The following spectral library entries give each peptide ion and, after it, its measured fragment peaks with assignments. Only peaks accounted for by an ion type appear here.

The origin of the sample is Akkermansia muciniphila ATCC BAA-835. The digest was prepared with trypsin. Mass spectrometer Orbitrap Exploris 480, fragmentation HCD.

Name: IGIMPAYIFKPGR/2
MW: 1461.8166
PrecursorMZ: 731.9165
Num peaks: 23
104.053 83 M immonium
120.081 44 F immonium
143.118 33 a2
169.097 42 internal PA
171.112 61 b2
175.119 109 y1
226.155 38 internal KP
284.197 301 b3
302.152 40 internal GIM
329.193 106 y3
332.160 68 internal PAY
440.752 48 y7^2+
445.243 34 internal PAYI
457.289 54 y4
524.800 419 y9^2+
590.319 165 y10^2+
604.358 154 y5
675.371 37 y12^2+
717.442 121 y6
880.502 115 y7
951.543 101 y8
1048.593 999 y9
1179.635 117 y10
Posterior probability: 99%

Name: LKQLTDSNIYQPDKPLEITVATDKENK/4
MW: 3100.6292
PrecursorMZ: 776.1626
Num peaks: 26
101.071 104 Q immonium
129.102 999 y1-H2O
136.076 359 Y immonium
242.186 241 b2
261.156 113 y2
341.185 136 internal PDK
370.245 176 b3
503.263 97 y9^2+
518.294 116 y4
633.320 97 y5
680.361 177 internal PDKPLE
729.395 105 y13^2+
734.369 283 y6
784.447 180 y14-H2O^2+
793.442 246 y14^2+
805.405 515 y7
890.479 95 y16-H2O^2+
899.486 778 y16^2+
954.500 187 y17-H2O^2+
992.528 118 b17^2+
1005.522 248 y9
1013.563 258 b9
1045.050 211 y18^2+
1176.627 101 b10
1304.688 106 b11
1457.783 91 y13
Posterior probability: 99%

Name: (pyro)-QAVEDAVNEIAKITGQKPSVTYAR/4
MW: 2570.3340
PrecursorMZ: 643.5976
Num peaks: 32
102.055 105 E immonium
136.076 44 Y immonium
175.119 54 y1
200.139 61 internal AK
229.117 42 internal VE
244.093 86 internal NE
254.150 58 a3
282.143 53 b3
397.215 376 y7^2+
461.264 71 y8^2+
510.267 133 y4
553.803 45 y10^2+
604.325 178 y11^2+
609.335 102 y5
626.012 140 y17^3+
639.091 109 parent-H2O^4+
639.341 86 parent-NH3^4+
659.038 68 y18^3+
660.868 182 y12^2+
682.724 67 y19^3+
696.360 264 y6
721.059 120 y20^3+
724.914 172 y13^2+
760.434 306 y14^2+
764.074 59 y21^3+
776.396 42 y7-NH3
793.421 999 y7
816.975 125 y15^2+
881.489 98 y16^2+
921.522 71 y8
930.006 39 y17-NH3^2+
1207.641 60 y11
Posterior probability: 90%

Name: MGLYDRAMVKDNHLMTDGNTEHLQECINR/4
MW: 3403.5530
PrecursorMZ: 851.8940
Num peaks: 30
110.071 565 H immonium
175.119 155 y1
200.139 208 internal IN-CO
228.134 193 internal IN
505.254 116 y4
506.754 361 y8^2+
634.298 238 y5
707.331 267 y12^2+
708.993 111 y18^3+
709.323 178 y18^3+ M+1
762.356 652 y6
764.847 112 y13^2+
766.361 426 b13^2+
815.372 235 y14^2+
822.905 486 b14^2+
847.646 602 parent-NH3^4+
847.895 999 parent-NH3^4+ M+1
848.144 872 parent-NH3^4+ M+2
872.378 108 y15-NH3^2+
875.440 471 y7
880.890 589 y15^2+
888.424 147 b15^2+
937.432 373 y16^2+
996.462 160 b17^2+
1012.498 220 y8
1037.491 119 b9
1165.593 156 b10
1188.531 112 b21-NH3^2+
1197.040 273 b21^2+
1280.610 148 b11
Posterior probability: 99%

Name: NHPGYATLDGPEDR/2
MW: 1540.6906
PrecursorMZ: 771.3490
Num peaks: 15
102.055 99 E immonium
110.071 129 H immonium
136.075 89 Y immonium
175.119 72 y1
224.114 89 a2
235.082 315 b2-NH3
252.109 802 b2
387.185 94 internal TLDG
573.262 439 y5
645.800 196 y12^2+
714.336 84 y13^2+
902.426 139 y8
973.449 112 y9
1193.550 108 y11
1290.595 999 y12
Posterior probability: 90%